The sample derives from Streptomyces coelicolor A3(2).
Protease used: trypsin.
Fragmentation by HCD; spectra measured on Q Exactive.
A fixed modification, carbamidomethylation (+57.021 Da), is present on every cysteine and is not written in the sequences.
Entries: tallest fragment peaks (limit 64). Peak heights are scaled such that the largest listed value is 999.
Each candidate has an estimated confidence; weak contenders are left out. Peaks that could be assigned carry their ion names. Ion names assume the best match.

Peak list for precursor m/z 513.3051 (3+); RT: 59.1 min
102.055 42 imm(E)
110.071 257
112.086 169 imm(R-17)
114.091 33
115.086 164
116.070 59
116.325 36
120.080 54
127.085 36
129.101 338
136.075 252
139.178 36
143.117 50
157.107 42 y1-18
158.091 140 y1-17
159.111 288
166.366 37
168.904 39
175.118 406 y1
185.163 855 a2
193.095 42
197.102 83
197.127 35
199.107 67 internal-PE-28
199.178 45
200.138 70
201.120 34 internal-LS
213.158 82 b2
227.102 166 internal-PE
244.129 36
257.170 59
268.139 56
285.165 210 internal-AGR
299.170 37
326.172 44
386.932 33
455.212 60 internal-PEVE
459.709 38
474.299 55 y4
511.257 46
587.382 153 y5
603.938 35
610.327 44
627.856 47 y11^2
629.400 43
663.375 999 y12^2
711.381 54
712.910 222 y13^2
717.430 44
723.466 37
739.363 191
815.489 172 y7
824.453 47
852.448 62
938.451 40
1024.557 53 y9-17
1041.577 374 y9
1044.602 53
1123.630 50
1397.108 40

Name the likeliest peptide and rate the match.
LVAGRPEVELLSVR 98%